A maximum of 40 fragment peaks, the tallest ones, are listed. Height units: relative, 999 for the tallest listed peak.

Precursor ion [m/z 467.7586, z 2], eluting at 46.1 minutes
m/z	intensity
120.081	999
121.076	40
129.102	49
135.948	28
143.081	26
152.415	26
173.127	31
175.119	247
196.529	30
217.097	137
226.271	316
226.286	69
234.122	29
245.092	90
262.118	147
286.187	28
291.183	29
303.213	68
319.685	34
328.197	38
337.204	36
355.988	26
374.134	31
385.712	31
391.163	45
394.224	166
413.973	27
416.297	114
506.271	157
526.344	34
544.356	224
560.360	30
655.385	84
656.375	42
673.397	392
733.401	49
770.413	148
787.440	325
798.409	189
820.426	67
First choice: FNELQKR 95%
Modified residues: none
Calculated monoisotopic mass: 933.5032 Da
Intensity explained: 68%
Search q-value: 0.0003
Source protein: CRISPR-associated endoribonuclease Cas2 3 (cas2-3, Q6ZEA5)
Residues: 44-50
Taxon: Synechocystis sp.
Ion assignments: 175.119 = y1 | 303.213 = y2 | 544.356 = y4 | 673.397 = y5 | 337.204 = y5²⁺ | 787.440 = y6 | 394.224 = y6²⁺ | 262.118 = b2 | 391.163 = b3 | 286.187 = y2-NH3 | 526.344 = y4-H2O | 655.385 = y5-H2O | 656.375 = y5-NH3 | 328.197 = y5-H2O²⁺ | 770.413 = y6-NH3 | 385.712 = y6-NH3²⁺ | 245.092 = b2-NH3 | 374.134 = b3-NH3 | 234.122 = a2 | 120.081 = imm. F

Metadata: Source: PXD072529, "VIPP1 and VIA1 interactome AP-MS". The study covers Synechocystis sp. PCC 6803 and Chlamydomonas reinhardtii. Recorded for this sample: extract: co-immunoprecipitation eluate, in-gel trypsin digest. Proteins were proteolysed with trypsin. Frag. method: HCD.